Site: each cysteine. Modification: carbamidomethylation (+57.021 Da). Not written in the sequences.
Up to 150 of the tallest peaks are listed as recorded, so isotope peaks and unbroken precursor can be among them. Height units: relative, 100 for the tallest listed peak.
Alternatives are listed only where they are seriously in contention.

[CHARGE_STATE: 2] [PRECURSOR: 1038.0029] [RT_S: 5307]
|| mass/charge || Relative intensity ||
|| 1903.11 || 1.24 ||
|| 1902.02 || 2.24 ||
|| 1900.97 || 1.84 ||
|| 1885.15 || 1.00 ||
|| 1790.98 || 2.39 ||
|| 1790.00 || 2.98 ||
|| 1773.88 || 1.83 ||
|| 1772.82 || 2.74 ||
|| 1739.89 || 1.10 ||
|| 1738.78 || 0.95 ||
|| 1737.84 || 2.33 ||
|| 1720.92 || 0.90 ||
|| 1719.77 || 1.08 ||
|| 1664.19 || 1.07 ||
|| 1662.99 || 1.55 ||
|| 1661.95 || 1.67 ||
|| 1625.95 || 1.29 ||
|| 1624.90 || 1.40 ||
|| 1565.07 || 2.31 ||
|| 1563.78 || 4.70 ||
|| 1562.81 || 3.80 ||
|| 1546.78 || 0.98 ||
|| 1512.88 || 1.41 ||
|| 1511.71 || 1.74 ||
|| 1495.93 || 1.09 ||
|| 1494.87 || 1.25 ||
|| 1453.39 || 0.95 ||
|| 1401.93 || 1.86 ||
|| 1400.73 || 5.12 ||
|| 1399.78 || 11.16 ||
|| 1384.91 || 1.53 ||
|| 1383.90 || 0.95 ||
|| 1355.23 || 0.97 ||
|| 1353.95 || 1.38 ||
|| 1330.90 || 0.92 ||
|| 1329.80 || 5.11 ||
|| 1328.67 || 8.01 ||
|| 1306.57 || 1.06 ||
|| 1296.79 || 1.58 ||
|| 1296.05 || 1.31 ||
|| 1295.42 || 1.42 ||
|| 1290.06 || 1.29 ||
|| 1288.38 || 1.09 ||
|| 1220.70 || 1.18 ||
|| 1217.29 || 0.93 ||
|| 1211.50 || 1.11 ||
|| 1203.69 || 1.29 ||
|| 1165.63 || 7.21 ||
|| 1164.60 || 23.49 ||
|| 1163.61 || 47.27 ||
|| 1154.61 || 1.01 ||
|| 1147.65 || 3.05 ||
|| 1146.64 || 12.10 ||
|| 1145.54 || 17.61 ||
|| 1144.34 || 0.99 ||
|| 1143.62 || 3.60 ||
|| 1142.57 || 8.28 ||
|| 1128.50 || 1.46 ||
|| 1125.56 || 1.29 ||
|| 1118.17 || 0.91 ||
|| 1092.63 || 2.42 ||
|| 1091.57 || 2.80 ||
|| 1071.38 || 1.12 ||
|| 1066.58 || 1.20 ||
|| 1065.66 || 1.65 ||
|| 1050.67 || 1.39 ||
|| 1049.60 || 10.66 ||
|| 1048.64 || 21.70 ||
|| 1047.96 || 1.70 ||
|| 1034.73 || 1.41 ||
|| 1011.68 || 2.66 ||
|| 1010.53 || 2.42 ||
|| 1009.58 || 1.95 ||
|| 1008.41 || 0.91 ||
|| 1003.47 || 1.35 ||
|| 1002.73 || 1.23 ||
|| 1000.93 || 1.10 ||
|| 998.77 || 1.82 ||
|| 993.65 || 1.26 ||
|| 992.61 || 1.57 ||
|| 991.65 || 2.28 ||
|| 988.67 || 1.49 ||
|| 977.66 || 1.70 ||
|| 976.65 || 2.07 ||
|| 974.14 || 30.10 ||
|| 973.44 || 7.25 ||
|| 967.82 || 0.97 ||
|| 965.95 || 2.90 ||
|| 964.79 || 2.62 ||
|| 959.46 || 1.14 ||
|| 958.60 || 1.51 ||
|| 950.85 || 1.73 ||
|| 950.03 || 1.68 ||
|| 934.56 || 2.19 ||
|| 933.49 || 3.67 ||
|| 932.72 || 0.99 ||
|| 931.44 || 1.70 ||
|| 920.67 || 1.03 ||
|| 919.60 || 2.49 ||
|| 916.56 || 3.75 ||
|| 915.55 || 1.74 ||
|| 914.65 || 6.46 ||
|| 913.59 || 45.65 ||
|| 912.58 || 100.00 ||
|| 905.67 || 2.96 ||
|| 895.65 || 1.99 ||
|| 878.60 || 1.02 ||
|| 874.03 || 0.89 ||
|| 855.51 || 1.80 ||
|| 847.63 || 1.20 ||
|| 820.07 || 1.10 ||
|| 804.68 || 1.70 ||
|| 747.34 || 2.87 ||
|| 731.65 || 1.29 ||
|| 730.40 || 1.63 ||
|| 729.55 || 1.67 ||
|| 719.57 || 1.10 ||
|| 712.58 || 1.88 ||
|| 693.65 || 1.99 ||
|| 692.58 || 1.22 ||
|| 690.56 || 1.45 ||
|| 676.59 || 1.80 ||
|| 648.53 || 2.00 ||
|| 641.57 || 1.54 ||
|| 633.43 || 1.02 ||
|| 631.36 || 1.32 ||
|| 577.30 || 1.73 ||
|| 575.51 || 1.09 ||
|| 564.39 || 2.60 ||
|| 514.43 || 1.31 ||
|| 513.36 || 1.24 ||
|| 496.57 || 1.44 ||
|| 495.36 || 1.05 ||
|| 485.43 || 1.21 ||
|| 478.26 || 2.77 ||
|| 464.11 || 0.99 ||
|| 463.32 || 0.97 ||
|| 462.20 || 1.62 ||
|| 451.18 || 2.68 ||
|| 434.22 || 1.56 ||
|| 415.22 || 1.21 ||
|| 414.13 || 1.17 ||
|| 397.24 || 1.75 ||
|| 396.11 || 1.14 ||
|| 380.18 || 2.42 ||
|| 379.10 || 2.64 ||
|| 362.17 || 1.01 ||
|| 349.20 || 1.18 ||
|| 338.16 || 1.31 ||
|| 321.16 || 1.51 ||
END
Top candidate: ERQVYAWDDGYQIIYR
Chance of being right: 99%
Next best: none found
Modified residues: none
Chemical formula: C95H135N25O28
Calculated monoisotopic mass: 2073.9908 Da
Precursor error: +0.2 ppm
Backbone bonds with an ion: 9 of 15
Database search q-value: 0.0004
From protein: Olfactomedin-like protein 3 (OLFML3, Q25C36)
Protein positions: 368-383
Taxon: Gallus gallus
Residues the ladder does not order: E1-R2, Q3-V4, G10-Q12, Y15-R16
Peaks accounted for:
564.39 y4
912.58 y7
1142.57 y9
1328.67 y10
1399.78 y11
1562.81 y12
1790.00 y14
933.49 b7
1048.64 b8
1163.61 b9
1737.84 b14
1010.53 y8-NH3
1772.82 y14-NH3
916.56 b7-NH3
1145.54 b9-H2O
648.53 a5
905.67 a7
913.59 y7 M+1
934.56 b7 M+1
1049.60 b8 M+1
1143.62 y9 M+1
1146.64 b9-H2O M+1
1164.60 b9 M+1
1329.80 y10 M+1
1400.73 y11 M+1
1738.78 b14 M+1
1773.88 y14-NH3 M+1
1790.98 y14 M+1

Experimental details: The sample analysed here came from Gallus gallus. Recorded for this sample: strain: Lohmann Tradition laying hens; material: egg vitelline membrane; time: 0 days (freshly laid); treatment: none (freshly laid). Cleaved with trypsin. Instrument | LTQ Orbitrap Velos. Fragments were measured at unit resolution, so match them within 0.5 m/z.